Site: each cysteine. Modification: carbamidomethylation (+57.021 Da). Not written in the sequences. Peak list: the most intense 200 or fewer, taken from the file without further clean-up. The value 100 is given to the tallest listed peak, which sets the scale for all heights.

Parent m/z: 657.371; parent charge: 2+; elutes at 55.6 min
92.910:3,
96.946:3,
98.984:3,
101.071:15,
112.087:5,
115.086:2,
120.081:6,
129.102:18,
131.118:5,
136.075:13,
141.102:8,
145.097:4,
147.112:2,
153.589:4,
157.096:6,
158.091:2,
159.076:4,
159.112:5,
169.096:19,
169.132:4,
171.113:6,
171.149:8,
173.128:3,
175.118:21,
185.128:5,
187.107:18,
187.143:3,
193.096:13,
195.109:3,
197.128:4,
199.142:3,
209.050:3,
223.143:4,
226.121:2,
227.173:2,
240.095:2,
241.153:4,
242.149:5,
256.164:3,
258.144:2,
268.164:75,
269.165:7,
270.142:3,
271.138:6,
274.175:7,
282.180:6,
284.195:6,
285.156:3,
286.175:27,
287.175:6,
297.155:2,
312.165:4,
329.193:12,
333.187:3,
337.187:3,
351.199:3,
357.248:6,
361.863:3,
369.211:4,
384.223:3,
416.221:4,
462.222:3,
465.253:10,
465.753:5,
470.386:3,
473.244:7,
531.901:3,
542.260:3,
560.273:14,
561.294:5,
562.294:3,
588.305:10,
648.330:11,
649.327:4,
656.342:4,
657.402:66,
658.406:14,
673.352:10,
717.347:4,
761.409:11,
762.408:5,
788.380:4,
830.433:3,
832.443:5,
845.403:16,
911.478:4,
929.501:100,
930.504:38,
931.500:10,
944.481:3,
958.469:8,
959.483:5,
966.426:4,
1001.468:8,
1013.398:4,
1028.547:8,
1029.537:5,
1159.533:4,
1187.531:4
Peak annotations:
  175.118 y1 +R
  333.187 y3 +AS
  462.222 y4 +E
  561.294 y5 +V
  648.330 y6 +S
  761.409 y7 +L
  832.443 y8 +A
  929.501 y9 +P
  465.253 y9++
  187.107 b2 +VS
  286.175 b3 +V
  158.091 y1-NH3
  911.478 y9-H2O
  169.096 b2-H2O
  268.164 b3-H2O
  159.112 a2
  159.076 internal AS
  169.132 internal VP-CO
  171.149 internal VV-CO
  185.128 internal AL
  197.128 internal VP
  199.142 internal VV
  282.180 internal PAL
  369.211 internal PALS
  112.087 Imm-R-NH3
  269.165 b3-H2O 13C
  287.175 b3 13C
  465.753 y9++ 13C
  562.294 y5 13C
  649.327 y6 13C
  762.408 y7 13C
  930.504 y9 13C
  931.500 y9 13C2
Top hit: VSVVPALSVEASR
Estimated probability: 99%
Mods: none
Theoretical neutral mass: 1312.7351 Da
Matched intensity: 51%
Cleavages seen: 10 of 12
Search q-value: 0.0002
From protein: Lipoprotein (NITMOv2_3025, A0A0K2GEQ2)
Protein positions: 35-47
Taxon: Nitrospira moscoviensis
Order not fixed by the main ion series: V1-S2, A11-S12
Probably mixed in: GLLAGALEPATSGR, charge 2, m/z 656.86; its peaks: b2 171.113, b3 284.195, y6 588.305, y7 717.347, y8 830.433

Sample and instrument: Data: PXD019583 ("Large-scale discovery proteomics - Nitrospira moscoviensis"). Sample species: Nitrospira moscoviensis. Recorded for this sample: run type: fraction series; strain: M-1; genome: NZ_CP011801.1; material: cells; medium: NOB mineral salts medium with nitrite; setting: membrane bioreactor, steady state; extract: soluble protein fraction, high pH reversed-phase fractionated; fraction: high pH fraction 5. Peptides were generated by digestion with trypsin. Mass spectrometer: Q Exactive.